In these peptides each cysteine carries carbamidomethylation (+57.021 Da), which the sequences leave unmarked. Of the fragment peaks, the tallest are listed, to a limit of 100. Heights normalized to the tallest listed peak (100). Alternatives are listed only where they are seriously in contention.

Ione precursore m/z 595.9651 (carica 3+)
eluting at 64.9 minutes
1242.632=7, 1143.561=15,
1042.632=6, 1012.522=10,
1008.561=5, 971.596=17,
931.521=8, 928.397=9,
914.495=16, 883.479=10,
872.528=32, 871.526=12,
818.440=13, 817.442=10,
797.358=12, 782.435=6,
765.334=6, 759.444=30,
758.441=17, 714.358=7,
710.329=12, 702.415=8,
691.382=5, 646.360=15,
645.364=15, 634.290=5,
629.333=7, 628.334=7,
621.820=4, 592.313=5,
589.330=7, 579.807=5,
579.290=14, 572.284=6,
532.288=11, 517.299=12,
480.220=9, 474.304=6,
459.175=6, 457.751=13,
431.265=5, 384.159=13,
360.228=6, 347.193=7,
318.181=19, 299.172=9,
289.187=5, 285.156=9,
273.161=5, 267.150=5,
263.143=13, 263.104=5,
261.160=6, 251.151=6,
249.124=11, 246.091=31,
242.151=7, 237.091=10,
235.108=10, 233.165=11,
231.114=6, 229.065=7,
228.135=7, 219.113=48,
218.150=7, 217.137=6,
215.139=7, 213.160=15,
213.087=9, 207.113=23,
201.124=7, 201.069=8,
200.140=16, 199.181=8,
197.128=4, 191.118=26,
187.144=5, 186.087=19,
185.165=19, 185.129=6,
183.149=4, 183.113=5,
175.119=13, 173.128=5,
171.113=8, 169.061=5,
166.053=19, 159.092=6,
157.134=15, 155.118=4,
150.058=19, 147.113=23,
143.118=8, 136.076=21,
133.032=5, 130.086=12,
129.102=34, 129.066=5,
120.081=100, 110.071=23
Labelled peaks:
- 129.102: y1-H2O
- 246.091: b2
- 110.071: imm(H)
- 147.113: y1
- 200.140: y2-H2O
- 1143.561: y10
- 130.086: y1-NH3
- 532.288: y5
- 883.479: y8
- 1012.522: y9
- 201.124: y2-NH3
- 229.065: b2-NH3
- 714.358: y13++
- 218.150: y2
- 1242.632: y11
- 572.284: y10++
- 159.092: imm(W)
- 782.435: y7
- 289.187: y3
- 621.820: y11++
Likeliest peptide: MNIGQVMETHLGWAAK
Reliability: 0.99
Theoretical neutral mass: 1784.8702 Da; Precursor error: +1.8 ppm; Intensity explained: 21%; Bond coverage: 11 of 15; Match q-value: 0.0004

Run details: Digestion protease: trypsin. The measurements used Orbitrap Exploris 480 as the mass spectrometer and HCD for fragmentation.